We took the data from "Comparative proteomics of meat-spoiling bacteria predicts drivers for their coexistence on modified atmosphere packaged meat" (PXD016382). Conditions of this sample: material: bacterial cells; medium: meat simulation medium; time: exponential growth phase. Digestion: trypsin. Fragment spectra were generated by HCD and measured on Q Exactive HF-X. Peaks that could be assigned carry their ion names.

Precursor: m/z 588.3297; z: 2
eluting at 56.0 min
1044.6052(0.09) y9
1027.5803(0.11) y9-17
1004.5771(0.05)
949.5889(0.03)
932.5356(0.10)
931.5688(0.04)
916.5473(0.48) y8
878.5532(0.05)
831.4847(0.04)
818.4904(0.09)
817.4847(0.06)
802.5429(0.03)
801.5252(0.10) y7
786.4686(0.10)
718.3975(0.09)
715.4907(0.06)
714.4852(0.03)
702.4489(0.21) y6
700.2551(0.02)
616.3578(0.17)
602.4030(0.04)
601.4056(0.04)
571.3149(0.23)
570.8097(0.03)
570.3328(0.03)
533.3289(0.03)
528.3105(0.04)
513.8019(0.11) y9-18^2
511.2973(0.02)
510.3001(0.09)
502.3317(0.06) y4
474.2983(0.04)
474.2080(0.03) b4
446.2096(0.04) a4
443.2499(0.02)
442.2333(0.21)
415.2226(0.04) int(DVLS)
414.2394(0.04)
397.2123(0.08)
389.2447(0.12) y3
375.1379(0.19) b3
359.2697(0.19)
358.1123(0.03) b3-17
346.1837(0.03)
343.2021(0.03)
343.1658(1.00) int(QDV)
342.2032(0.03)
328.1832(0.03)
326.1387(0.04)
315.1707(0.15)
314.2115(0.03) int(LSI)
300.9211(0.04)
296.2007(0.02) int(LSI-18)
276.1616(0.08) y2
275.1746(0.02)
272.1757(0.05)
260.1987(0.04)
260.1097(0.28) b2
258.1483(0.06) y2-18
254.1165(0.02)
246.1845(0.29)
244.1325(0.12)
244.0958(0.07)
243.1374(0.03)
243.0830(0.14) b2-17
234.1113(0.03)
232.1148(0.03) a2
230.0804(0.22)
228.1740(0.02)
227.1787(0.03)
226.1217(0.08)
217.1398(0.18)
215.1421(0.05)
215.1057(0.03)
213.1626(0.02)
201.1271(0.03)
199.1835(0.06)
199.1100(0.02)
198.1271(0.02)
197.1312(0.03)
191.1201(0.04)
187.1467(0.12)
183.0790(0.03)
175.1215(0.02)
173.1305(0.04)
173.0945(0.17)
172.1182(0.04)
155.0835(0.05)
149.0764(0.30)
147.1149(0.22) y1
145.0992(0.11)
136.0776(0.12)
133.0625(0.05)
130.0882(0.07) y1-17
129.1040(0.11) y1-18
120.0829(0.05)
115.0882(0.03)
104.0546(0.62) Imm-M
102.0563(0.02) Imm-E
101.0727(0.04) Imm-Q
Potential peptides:
  MQDVLSIIEK	99%
Modified residues: none | Formula: C51H90N12O17S | Theoretical neutral mass: 1174.6268 Da | Error: +15.4 ppm | Explained intensity: 46% | Bond coverage: 8 of 9 | Neutral mass: 1174.645 Da
Likely interfering peptide: TAAFGLPMLQK [z=2] - b2 173.09, b3 244.13, y2 275.17, y5 616.36, y7 786.47, y9 1004.58